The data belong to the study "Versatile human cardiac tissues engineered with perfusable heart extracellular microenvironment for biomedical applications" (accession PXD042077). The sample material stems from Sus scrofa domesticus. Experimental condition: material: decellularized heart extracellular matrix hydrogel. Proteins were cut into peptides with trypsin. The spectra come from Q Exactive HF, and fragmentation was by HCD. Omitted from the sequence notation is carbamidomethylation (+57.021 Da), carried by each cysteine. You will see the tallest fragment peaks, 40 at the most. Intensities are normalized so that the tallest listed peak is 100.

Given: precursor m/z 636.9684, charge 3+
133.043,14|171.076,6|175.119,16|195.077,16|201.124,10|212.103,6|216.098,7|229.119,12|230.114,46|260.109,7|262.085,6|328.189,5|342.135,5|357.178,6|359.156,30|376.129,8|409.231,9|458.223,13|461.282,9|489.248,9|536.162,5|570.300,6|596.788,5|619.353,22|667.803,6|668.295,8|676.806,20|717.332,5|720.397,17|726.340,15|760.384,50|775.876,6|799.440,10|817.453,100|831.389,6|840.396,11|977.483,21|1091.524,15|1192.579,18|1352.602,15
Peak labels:
y_1	175.12
y_4	461.28
y_6	619.35
y_7	720.40
y_8	817.45
y_8^2	409.23
y_9	977.48
y_9^2	489.25
y_10	1091.52
y_11	1192.58
y_11^2	596.79
y_12	1352.60
y_12^2	676.81
y_13^2	726.34
y_14^2	775.88
y_15^2	840.40
b_2	230.11
b_3	359.16
b_4	458.22
y_8-H2O	799.44
y_12-H2O^2	667.80
y_12-NH3^2	668.30
y_15-H2O^2	831.39
b_2-H2O	212.10
int. EV-CO	201.12
int. TN	216.10
int. EV	229.12
int. VC	260.11
int. CT	262.09
int. EVV	328.19
int. QEV	357.18
int. CTN	376.13
int. CTNC	536.16
immonium C(cam)	133.04
Best hit: TQEVVCTNCPTGTTGKR (very strong, 99%)
Theoretical neutral mass: 1907.8829 Da
Share of listed intensity explained: 85%
Cleavages seen: 12 of 16
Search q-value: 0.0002
Precursor neutral mass: 1907.883 Da